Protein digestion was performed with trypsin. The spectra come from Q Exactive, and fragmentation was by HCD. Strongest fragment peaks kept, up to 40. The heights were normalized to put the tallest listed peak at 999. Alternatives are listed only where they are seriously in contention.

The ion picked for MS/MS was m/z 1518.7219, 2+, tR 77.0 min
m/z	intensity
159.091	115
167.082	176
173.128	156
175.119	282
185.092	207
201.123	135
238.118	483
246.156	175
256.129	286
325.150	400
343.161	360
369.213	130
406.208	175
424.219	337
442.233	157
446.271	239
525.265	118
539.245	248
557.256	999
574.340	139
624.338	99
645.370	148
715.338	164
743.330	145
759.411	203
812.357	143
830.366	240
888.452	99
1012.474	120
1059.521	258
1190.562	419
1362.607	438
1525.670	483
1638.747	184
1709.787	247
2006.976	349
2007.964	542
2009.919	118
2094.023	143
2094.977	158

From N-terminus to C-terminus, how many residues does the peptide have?
The peptide has 29 residues.

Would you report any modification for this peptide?
No, there is none to report.

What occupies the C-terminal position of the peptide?
R, that is, arginine.

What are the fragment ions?
mz,ion
175.119,y1 +R
246.156,y2 +A
446.271,y4 +SL
574.340,y5 +Q
645.370,y6 +A
759.411,y7 +N
888.452,y8 +E
1059.521,y10 +GN
1190.562,y11 +M
1362.607,y13 +GD
1525.670,y14 +Y
1638.747,y15 +I
1709.787,y16 +A
2006.976,y19 +PSL
2094.023,y20 +S
201.123,b2 +TV
525.265,b6-H2O
624.338,b7-H2O
1012.474,b10-H2O
173.128,a2
167.082,int PS-H2O
185.092,int PS
238.118,int PSA-H2O
256.129,int PSA
343.161,int PSAS
369.213,int PSLA
442.233,int PSASV
557.256,int PSASVD
159.091,imm(W)
2007.964,y19 isotope

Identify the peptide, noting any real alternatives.
TVPSASVDWSPSLAIYGDMGNENAQSLAR (secure)